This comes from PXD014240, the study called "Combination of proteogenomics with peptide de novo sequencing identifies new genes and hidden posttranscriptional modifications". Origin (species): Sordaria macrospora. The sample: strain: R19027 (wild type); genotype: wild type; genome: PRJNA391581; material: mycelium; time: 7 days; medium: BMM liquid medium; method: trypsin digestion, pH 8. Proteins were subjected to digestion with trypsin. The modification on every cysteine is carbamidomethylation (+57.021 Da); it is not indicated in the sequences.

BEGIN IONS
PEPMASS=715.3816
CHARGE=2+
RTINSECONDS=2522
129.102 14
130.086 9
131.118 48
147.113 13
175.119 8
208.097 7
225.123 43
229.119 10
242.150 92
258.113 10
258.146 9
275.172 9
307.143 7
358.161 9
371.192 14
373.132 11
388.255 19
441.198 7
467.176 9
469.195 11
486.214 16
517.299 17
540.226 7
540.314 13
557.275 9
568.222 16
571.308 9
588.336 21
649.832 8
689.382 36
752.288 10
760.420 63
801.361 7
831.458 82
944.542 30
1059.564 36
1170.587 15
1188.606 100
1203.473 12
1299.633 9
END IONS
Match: LQEDLAATAELQK
Certainty: high, 99%
Runners-up: nothing close
Modifications: none | Molecular formula: C61H104N16O23 | Intensity explained: 77% | Cleavages seen: 11 of 12 | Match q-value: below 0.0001 | Observed mass: 1428.749 Da
Labelled peaks: 147.113: y1; 275.172: y2; 388.255: y3; 517.299: y4; 588.336: y5; 689.382: y6; 760.420: y7; 831.458: y8; 944.542: y9; 1059.564: y10; 1188.606: y11; 242.150: b2; 371.192: b3; 129.102: y1-H2O; 130.086: y1-NH3; 258.146: y2-NH3; 571.308: y5-NH3; 1299.633: y12-NH3; 649.832: y12-H2O++; 225.123: b2-NH3; 469.195: b4-NH3; 229.119: internal-DL; 358.161: internal-EDL; 373.132: internal-QED